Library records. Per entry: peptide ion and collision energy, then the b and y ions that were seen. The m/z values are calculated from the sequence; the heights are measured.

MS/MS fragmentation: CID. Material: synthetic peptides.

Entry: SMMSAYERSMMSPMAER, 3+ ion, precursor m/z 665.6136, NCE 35
pico 219.080 intens. 8 <b2>; pico 302.150 intens. 25 <y5++>
pico 304.162 intens. 10 <y2>; pico 345.666 intens. 12 <y6++>
pico 350.120 intens. 5 <b3>; pico 375.199 intens. 7 <y3>
pico 411.186 intens. 6 <y7++>; pico 437.152 intens. 5 <b4>
pico 476.706 intens. 5 <y8++>; pico 478.702 intens. 5 <b8++>
pico 506.239 intens. 10 <y4>; pico 508.189 intens. 9 <b5>
pico 520.222 intens. 4 <y9++>; pico 522.218 intens. 5 <b9++>
pico 587.738 intens. 32 <b10++>; pico 598.273 intens. 23 <y10++>
pico 603.292 intens. 74 <y5>; pico 653.258 intens. 63 <b11++>
pico 690.324 intens. 45 <y6>; pico 696.774 intens. 43 <b12++>
pico 744.326 intens. 46 <y12++>; pico 745.301 intens. 7 <b13++>
pico 779.844 intens. 17 <y13++>; pico 800.295 intens. 3 <b7>
pico 810.821 intens. 11 <b14++>; pico 821.364 intens. 46 <y7>
pico 823.360 intens. 72 <y14++>; pico 846.340 intens. 5 <b15++>
pico 888.880 intens. 100 <y15++>; pico 910.861 intens. 2 <b16++>
pico 952.405 intens. 2 <y8>; pico 954.401 intens. 2 <y16++>
pico 956.396 intens. 4 <b8>; pico 1039.437 intens. 3 <y9>
pico 1043.428 intens. 8 <b9>; pico 1174.469 intens. 14 <b10>
pico 1305.509 intens. 8 <b11>; pico 1392.542 intens. 7 <b12>

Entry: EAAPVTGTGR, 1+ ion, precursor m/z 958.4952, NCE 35
pico 333.188 intens. 1 <y3>; pico 369.177 intens. 2 <b4>
pico 390.210 intens. 5 <y4>; pico 468.245 intens. 2 <b5>
pico 491.257 intens. 6 <y5>; pico 569.293 intens. 2 <b6>
pico 590.326 intens. 3 <y6>; pico 626.314 intens. 3 <b7>
pico 687.378 intens. 20 <y7>; pico 727.362 intens. 2 <b8>
pico 758.416 intens. 10 <y8>; pico 784.384 intens. 1 <b9>
pico 829.453 intens. 100 <y9>

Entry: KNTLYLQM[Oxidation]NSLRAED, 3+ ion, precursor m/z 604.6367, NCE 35
pico 243.145 intens. 1 <b2>; pico 263.087 intens. 3 <y2>
pico 334.124 intens. 4 <y3>; pico 344.193 intens. 1 <b3>
pico 367.216 intens. 3 <b6++>; pico 402.696 intens. 2 <y7++>
pico 431.245 intens. 8 <b7++>; pico 457.277 intens. 10 <b4>
pico 476.214 intens. 12 <y8++>; pico 490.226 intens. 15 <y4>
pico 504.763 intens. 13 <b8++>; pico 540.243 intens. 19 <y9++>
pico 561.784 intens. 10 <b9++>; pico 596.785 intens. 8 <y10++>
pico 620.340 intens. 22 <b5>; pico 661.842 intens. 3 <b11++>
pico 678.317 intens. 17 <y11++>; pico 690.342 intens. 10 <y6>
pico 733.424 intens. 16 <b6>; pico 734.859 intens. 7 <y12++>
pico 739.893 intens. 32 <b12++>; pico 775.411 intens. 45 <b13++>
pico 785.383 intens. 2 <y13++>; pico 804.385 intens. 15 <y7>
pico 839.933 intens. 100 <b14++>; pico 842.404 intens. 2 <y14++>
pico 861.483 intens. 12 <b7>; pico 951.420 intens. 9 <y8>
pico 1008.518 intens. 2 <b8>

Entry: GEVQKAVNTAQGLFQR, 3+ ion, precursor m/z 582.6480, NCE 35
pico 175.119 intens. 3 <y1>; pico 187.071 intens. 2 <b2>
pico 282.169 intens. 1 <y4++>; pico 286.140 intens. 4 <b3>
pico 303.178 intens. 8 <y2>; pico 356.703 intens. 2 <b7++>
pico 374.709 intens. 23 <y6++>; pico 410.227 intens. 6 <y7++>
pico 413.725 intens. 2 <b8++>; pico 414.198 intens. 5 <b4>
pico 450.246 intens. 56 <y3>; pico 460.751 intens. 7 <y8++>
pico 464.248 intens. 12 <b9++>; pico 499.767 intens. 73 <b10++>
pico 517.773 intens. 23 <y9++>; pico 542.293 intens. 6 <b5>
pico 563.330 intens. 84 <y4>; pico 567.307 intens. 9 <y10++>
pico 592.307 intens. 11 <b12++>; pico 602.825 intens. 2 <y11++>
pico 613.330 intens. 5 <b6>; pico 620.352 intens. 69 <y5>
pico 648.849 intens. 40 <b13++>; pico 666.873 intens. 7 <y12++>
pico 712.399 intens. 21 <b7>; pico 722.383 intens. 14 <b14++>
pico 730.902 intens. 8 <y13++>; pico 748.410 intens. 100 <y6>
pico 780.436 intens. 18 <y14++>; pico 786.412 intens. 12 <b15++>
pico 819.447 intens. 6 <y7>; pico 826.442 intens. 7 <b8>
pico 844.958 intens. 4 <y15++>; pico 920.495 intens. 1 <y8>
pico 927.489 intens. 4 <b9>; pico 998.527 intens. 13 <b10>

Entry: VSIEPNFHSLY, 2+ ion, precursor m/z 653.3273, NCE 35
pico 300.192 intens. 3 <b3>; pico 429.234 intens. 23 <b4>
pico 439.214 intens. 13 <y7++>; pico 503.735 intens. 1 <y8++>
pico 506.248 intens. 4 <b9++>; pico 519.256 intens. 5 <y4>
pico 560.277 intens. 31 <y9++>; pico 562.790 intens. 28 <b10++>
pico 603.793 intens. 8 <y10++>; pico 640.330 intens. 1 <b6>
pico 666.325 intens. 2 <y5>; pico 780.367 intens. 2 <y6>
pico 787.398 intens. 2 <b7>; pico 877.420 intens. 100 <y7>
pico 924.457 intens. 3 <b8>; pico 1006.463 intens. 23 <y8>
pico 1011.489 intens. 2 <b9>; pico 1119.547 intens. 8 <y9>
pico 1124.573 intens. 9 <b10>; pico 1206.579 intens. 3 <y10>

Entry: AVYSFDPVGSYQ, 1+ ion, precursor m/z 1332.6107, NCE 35
pico 421.208 intens. 2 <b4>; pico 454.193 intens. 4 <y4>
pico 568.277 intens. 2 <b5>; pico 650.314 intens. 100 <y6>
pico 683.304 intens. 11 <b6>; pico 765.341 intens. 33 <y7>
pico 780.356 intens. 2 <b7>; pico 879.425 intens. 46 <b8>
pico 912.410 intens. 4 <y8>; pico 936.446 intens. 13 <b9>
pico 999.442 intens. 22 <y9>; pico 1023.478 intens. 31 <b10>
pico 1162.505 intens. 19 <y10>; pico 1186.542 intens. 17 <b11>

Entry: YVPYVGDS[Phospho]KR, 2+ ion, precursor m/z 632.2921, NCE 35
pico 263.139 intens. 3 <b2>; pico 303.214 intens. 2 <y2>
pico 360.192 intens. 1 <b3>; pico 452.700 intens. 40 <y7++>
pico 470.212 intens. 2 <y3>; pico 501.226 intens. 100 <y8++>
pico 550.760 intens. 1 <y9++>; pico 622.324 intens. 2 <b5>
pico 642.261 intens. 2 <y5>; pico 741.329 intens. 2 <y6>
pico 904.392 intens. 2 <y7>; pico 1001.445 intens. 9 <y8>

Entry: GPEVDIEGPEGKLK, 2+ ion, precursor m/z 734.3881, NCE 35
pico 260.197 intens. 7 <y2>; pico 284.124 intens. 22 <b3>
pico 364.719 intens. 3 <y7++>; pico 383.193 intens. 11 <b4>
pico 388.292 intens. 2 <y3>; pico 429.240 intens. 3 <y8++>
pico 445.313 intens. 23 <y4>; pico 485.782 intens. 5 <y9++>
pico 498.219 intens. 25 <b5>; pico 543.295 intens. 5 <y10++>
pico 574.356 intens. 3 <y5>; pico 592.830 intens. 45 <y11++>
pico 611.304 intens. 25 <b6>; pico 657.351 intens. 11 <y12++>
pico 661.335 intens. 6 <b13++>; pico 671.409 intens. 33 <y6>
pico 705.877 intens. 22 <y13++>; pico 728.430 intens. 78 <y7>
pico 740.346 intens. 7 <b7>; pico 797.368 intens. 9 <b8>
pico 857.473 intens. 89 <y8>; pico 970.557 intens. 72 <y9>
pico 1023.463 intens. 12 <b10>; pico 1080.484 intens. 4 <b11>
pico 1085.584 intens. 100 <y10>; pico 1184.652 intens. 29 <y11>
pico 1208.579 intens. 16 <b12>; pico 1313.695 intens. 5 <y12>
pico 1321.663 intens. 28 <b13>

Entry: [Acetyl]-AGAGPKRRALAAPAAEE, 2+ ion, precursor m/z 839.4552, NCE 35
pico 348.140 intens. 1 <y3>; pico 454.265 intens. 2 <b9++>
pico 510.807 intens. 2 <b10++>; pico 516.230 intens. 20 <y5>
pico 524.283 intens. 1 <b6>; pico 546.325 intens. 5 <b11++>
pico 577.817 intens. 2 <y11++>; pico 581.844 intens. 12 <b12++>
pico 587.267 intens. 6 <y6>; pico 630.370 intens. 3 <b13++>
pico 658.304 intens. 3 <y7>; pico 665.889 intens. 7 <b14++>
pico 680.384 intens. 7 <b7>; pico 690.391 intens. 4 <y13++>
pico 701.407 intens. 12 <b15++>; pico 718.902 intens. 4 <y14++>
pico 754.421 intens. 5 <y15++>; pico 765.929 intens. 100 <b16++>
pico 782.931 intens. 5 <y16++>; pico 907.522 intens. 2 <b9>
pico 998.527 intens. 10 <y10>; pico 1020.606 intens. 2 <b10>
pico 1091.643 intens. 2 <b11>; pico 1154.628 intens. 2 <y11>
pico 1162.680 intens. 3 <b12>

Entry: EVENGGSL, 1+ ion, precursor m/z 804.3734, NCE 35
pico 229.118 intens. 2 <b2>; pico 333.177 intens. 3 <y4>
pico 358.161 intens. 12 <b3>; pico 447.220 intens. 55 <y5>
pico 472.204 intens. 23 <b4>; pico 529.225 intens. 29 <b5>
pico 576.262 intens. 77 <y6>; pico 586.247 intens. 48 <b6>
pico 673.279 intens. 100 <b7>; pico 675.331 intens. 2 <y7>

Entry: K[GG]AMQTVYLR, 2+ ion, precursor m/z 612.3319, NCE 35
pico 175.119 intens. 4 <y1>; pico 287.144 intens. 3 <b4++>
pico 288.203 intens. 16 <y2>; pico 314.182 intens. 33 <b2>
pico 337.668 intens. 3 <b5++>; pico 390.224 intens. 4 <y6++>
pico 445.223 intens. 33 <b3>; pico 451.266 intens. 71 <y3>
pico 455.744 intens. 1 <y7++>; pico 468.734 intens. 3 <b7++>
pico 491.263 intens. 3 <y8++>; pico 525.276 intens. 4 <b8++>
pico 550.335 intens. 25 <y4>; pico 573.281 intens. 22 <b4>
pico 651.382 intens. 44 <y5>; pico 674.329 intens. 11 <b5>
pico 773.397 intens. 43 <b6>; pico 779.441 intens. 50 <y6>
pico 910.482 intens. 100 <y7>; pico 936.461 intens. 20 <b7>
pico 981.519 intens. 14 <y8>; pico 1049.545 intens. 16 <b8>